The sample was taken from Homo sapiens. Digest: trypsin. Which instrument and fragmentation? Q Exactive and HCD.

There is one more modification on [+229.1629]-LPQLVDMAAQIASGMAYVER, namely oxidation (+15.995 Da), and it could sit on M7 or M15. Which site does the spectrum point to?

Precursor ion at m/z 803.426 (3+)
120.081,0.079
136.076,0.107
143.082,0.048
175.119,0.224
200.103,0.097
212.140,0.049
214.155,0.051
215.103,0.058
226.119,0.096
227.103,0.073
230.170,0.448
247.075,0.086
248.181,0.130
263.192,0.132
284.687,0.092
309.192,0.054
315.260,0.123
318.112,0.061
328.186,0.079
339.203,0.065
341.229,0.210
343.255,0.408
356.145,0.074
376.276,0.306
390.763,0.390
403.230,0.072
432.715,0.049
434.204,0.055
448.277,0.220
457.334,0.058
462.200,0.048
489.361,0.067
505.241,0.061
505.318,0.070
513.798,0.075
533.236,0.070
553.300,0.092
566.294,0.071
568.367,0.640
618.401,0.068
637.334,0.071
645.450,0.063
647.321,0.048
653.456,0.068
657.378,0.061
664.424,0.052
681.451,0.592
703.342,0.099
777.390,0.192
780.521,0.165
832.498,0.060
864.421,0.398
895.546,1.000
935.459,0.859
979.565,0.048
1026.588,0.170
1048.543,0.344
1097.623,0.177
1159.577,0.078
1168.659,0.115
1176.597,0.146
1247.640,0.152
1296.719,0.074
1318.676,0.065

The modification is placed on M15, which gives [+229.1629]-LPQLVDMAAQIASGM[+15.9949]AYVER. A fit to b7 at 1026.588, b8 at 1097.623 and b9 at 1168.659 is obtained with M15 and not with M7.

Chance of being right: 90%
Annotation:
175.119 → y1
403.230 → y3
566.294 → y4
637.334 → y5
343.255 → b1
568.367 → b3
681.451 → b4
780.521 → b5
895.546 → b6
1026.588 → b7
1097.623 → b8
1168.659 → b9
1296.719 → b10
777.390 → y7-CH4SO
864.421 → y8-CH4SO
935.459 → y9-CH4SO
1048.543 → y10-CH4SO
1176.597 → y11-CH4SO
1247.640 → y12-CH4SO
647.321 → y12-H2O^2
1318.676 → y13-CH4SO
664.424 → b4-NH3
315.260 → a1
653.456 → a4
143.082 → internal AA
200.103 → internal AQ
215.103 → internal VD
226.119 → internal PQ
247.075 → internal DM
318.112 → internal DMA
328.186 → internal LVD
339.203 → internal PQL
553.300 → internal PQLVD
136.076 → imm Y
230.170 → intact tag